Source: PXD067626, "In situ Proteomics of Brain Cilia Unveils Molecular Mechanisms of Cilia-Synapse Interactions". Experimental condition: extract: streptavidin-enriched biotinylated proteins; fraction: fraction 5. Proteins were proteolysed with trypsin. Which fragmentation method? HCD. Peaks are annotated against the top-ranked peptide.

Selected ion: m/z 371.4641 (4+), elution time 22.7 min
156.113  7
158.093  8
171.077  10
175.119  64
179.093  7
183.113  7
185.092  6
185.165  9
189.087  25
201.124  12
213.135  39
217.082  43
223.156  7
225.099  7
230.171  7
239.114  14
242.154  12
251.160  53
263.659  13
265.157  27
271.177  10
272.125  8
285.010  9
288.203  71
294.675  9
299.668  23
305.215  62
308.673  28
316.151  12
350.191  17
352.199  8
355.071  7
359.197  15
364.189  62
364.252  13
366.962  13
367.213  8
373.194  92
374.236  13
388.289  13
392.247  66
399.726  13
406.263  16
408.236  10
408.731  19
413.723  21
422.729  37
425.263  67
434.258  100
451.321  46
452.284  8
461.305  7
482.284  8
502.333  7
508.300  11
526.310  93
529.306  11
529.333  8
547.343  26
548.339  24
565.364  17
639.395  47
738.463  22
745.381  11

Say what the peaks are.
175.12 y1 | 288.20 y2 | 425.26 y3 | 213.14 y3++ | 526.31 y4 | 263.66 y4++ | 639.40 y5 | 738.46 y6 | 434.26 y7++ | 392.25 b1 | 529.31 b2 | 265.16 b2++ | 308.67 b3++ | 745.38 b4 | 373.19 b4++ | 422.73 b5++ | 158.09 y1-NH3 | 271.18 y2-NH3 | 408.24 y3-NH3 | 508.30 y4-H2O | 299.67 b3-H2O++ | 364.19 b4-H2O++ | 413.72 b5-H2O++ | 364.25 a1 | 366.96 prec-H2O++++ | 189.09 int(SE-CO) | 217.08 int(SE) | 225.10 int(HS) | 239.11 int(TH) | 316.15 int(SEV) | 352.20 int(ITH) | 305.22 intact tag | 367.21 prec-H2O++++ M+1

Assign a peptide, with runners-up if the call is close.
#1 [+304.2071]-SHSEVITHLR (high, 99%)